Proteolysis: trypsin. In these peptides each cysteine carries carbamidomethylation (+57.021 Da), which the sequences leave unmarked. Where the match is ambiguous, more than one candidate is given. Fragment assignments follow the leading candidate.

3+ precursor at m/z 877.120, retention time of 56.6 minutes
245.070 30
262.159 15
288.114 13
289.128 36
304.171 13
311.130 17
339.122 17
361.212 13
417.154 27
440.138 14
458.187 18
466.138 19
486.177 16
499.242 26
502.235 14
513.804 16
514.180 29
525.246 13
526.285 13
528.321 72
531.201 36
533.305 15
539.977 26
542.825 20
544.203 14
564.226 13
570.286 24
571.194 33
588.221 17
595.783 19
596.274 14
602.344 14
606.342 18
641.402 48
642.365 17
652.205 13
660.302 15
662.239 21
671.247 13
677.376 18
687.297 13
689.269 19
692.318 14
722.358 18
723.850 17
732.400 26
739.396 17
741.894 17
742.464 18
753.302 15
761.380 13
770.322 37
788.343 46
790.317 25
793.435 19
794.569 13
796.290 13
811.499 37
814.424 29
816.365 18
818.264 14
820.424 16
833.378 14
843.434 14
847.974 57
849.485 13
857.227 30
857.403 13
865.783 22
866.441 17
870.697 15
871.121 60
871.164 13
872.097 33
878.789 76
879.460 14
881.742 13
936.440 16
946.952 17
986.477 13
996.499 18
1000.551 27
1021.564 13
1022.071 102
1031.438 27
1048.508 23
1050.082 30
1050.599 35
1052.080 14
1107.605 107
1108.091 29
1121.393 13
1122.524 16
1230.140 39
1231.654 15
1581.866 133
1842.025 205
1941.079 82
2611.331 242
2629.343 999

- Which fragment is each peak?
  {"b3+": 288.11, "b4+": 417.15, "y9++": 513.80, "b5-NH3+": 514.18, "y4+": 528.32, "b5+": 531.20, "y10-H2O++": 533.31, "b6-NH3+": 571.19, "b6+": 588.22, "y11++": 606.34, "y5+": 641.40, "b7-H2O+": 671.25, "y13++": 677.38, "b7+": 689.27, "y14++": 741.89, "b8-H2O+": 770.32, "b8+": 788.34, "y7+": 811.50, "y24+++": 843.43, "y16++": 847.97, "precursor-H2O+++": 871.12, "y19++": 1021.56, "b10+": 1048.51, "y20++": 1050.08, "y15+": 1581.87, "y17+": 1842.03, "y18+": 1941.08, "precursor+": 2629.34}

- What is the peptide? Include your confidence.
  TADENGTVFIVEAAQGNTAVIPQKR
Estimated confidence: 0.99